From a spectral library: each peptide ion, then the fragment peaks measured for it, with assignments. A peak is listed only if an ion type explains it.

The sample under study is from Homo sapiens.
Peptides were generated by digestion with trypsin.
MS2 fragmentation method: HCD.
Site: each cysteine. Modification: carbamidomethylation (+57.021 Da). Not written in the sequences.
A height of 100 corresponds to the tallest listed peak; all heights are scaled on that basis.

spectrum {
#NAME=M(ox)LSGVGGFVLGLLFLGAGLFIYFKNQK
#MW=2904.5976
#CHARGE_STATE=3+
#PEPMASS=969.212
Peak m/z | rel. int. [%] | Annotation
258.144 | 32 | y2-NH3
284.197 | 12 | internal LGL
361.188 | 13 | internal VGGF
372.183 | 11 | y3-NH3
431.265 | 18 | internal GLLF
517.310 | 11 | y4
664.384 | 30 | y5
827.433 | 50 | y6
940.521 | 15 | y7
965.054 | 19 | y17++
1021.601 | 12 | y18++
1087.588 | 34 | y8
1201.688 | 46 | y22++
1257.690 | 36 | y10
1328.735 | 35 | y11
1385.765 | 100 | y12
1498.839 | 38 | y13
1645.906 | 53 | y14
1758.999 | 16 | y15
2042.202 | 13 | y18
}
Conf.: fairly confident

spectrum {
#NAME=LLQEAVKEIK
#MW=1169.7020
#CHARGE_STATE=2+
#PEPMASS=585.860
Peak m/z | rel. int. [%] | Annotation
129.103 | 48 | y1-H2O
130.087 | 19 | y1-NH3
147.113 | 33 | y1
171.113 | 16 | internal AV
199.181 | 100 | a2
227.175 | 28 | b2
230.114 | 11 | internal QE-CO
242.151 | 15 | internal LQ
258.109 | 10 | internal QE
260.197 | 49 | y2
355.232 | 16 | b3
371.231 | 16 | y3-H2O
389.238 | 11 | y3
463.769 | 43 | y8-H2O++
464.264 | 69 | y8-NH3++
472.775 | 31 | y8++
517.338 | 23 | y4
529.315 | 39 | y9++
616.403 | 18 | y5
687.439 | 41 | y6
816.483 | 67 | y7
911.523 | 29 | b8
926.535 | 10 | y8-H2O
927.517 | 46 | y8-NH3
944.541 | 62 | y8
}
Conf.: confident

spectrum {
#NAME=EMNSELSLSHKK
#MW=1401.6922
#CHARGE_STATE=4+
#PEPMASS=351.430
Peak m/z | rel. int. [%] | Annotation
110.071 | 14 | imm(H)
129.102 | 25 | y1-H2O
130.086 | 9 | y1-NH3
147.113 | 16 | y1
173.128 | 100 | internal LS-CO
184.072 | 5 | internal NS-H2O
199.071 | 12 | internal SE-H2O
201.123 | 28 | internal LS
202.082 | 10 | internal NS
217.082 | 6 | internal SE
225.098 | 28 | internal SH
233.095 | 7 | a2
243.079 | 20 | b2-H2O
257.197 | 6 | y2-H2O
261.089 | 11 | b2
266.162 | 10 | internal HK
275.208 | 16 | y2
306.693 | 14 | y5++
338.179 | 6 | internal LSH
341.205 | 14 | y6-H2O++
353.191 | 13 | internal SHK
357.121 | 20 | b3-H2O
375.133 | 8 | b3
397.747 | 7 | y7-H2O++
406.752 | 36 | y7++
412.268 | 7 | y3
425.213 | 5 | internal SLSH
444.153 | 20 | b4-H2O
462.165 | 9 | b4
462.271 | 11 | y8-H2O++
466.276 | 3 | internal LSHK
481.288 | 8 | y4-H2O
499.298 | 79 | y4
573.194 | 3 | b5-H2O
612.382 | 25 | y5
699.413 | 34 | y6
}
Conf.: confident